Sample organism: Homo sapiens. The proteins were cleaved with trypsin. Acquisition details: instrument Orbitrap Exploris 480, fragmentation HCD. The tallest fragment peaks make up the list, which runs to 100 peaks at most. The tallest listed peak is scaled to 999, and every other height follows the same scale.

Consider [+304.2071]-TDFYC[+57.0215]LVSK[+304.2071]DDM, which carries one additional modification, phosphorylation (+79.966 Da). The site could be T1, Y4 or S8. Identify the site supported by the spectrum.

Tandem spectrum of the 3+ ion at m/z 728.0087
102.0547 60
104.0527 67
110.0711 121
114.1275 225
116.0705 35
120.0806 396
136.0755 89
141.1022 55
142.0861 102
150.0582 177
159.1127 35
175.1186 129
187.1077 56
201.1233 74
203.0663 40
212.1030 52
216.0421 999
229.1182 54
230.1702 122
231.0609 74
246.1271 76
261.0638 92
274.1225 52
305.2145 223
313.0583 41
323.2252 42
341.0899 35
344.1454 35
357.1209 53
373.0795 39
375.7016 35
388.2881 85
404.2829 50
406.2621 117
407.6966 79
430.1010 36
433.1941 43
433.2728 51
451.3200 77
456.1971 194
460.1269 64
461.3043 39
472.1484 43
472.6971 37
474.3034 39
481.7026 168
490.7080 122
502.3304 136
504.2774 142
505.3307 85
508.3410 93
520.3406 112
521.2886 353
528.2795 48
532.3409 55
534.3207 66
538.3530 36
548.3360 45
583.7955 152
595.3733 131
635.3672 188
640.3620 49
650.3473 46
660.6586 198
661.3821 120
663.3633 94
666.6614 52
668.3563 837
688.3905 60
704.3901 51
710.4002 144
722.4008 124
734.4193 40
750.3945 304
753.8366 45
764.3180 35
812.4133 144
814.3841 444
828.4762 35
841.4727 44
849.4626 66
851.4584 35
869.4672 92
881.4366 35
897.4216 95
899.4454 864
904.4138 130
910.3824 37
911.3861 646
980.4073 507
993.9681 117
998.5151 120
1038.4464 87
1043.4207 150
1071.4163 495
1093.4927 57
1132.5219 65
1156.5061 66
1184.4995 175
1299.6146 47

Result: site Y4, [+304.2071]-TDFY[+79.9663]C[+57.0215]LVSK[+304.2071]DDM. Putting the modification on Y4 matches b1 at 406.2621, b2 at 521.2886 and b3 at 668.3563; putting it on T1 does not. The assignment to Y4 agrees with y5 at 899.4454, b4 at 911.3861 and b5 at 1071.4163, while the assignment to S8 does not.

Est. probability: 99%
Assignments: 216.0421 [imm Y(ph)], 899.4454 [y5], 668.3563 [b3], 911.3861 [b4], 1071.4163 [b5], 120.0806 [imm F], 521.2886 [b2], 750.3945 [internal-SK[+304.2071]DD], 305.2145 [intact tag], 635.3672 [internal-SK[+304.2071]D], 150.0582 [y1], 1184.4995 [b6], 1043.4207 [a5], 812.4133 [y4], 998.5151 [y6], 406.2621 [b1], 663.3633 [internal-K[+304.2071]DD], 136.0755 [imm Y], 104.0527 [imm M], 1156.5061 [a6], 640.3620 [a3], 650.3473 [b3-H2O], 881.4366 [y5-H2O]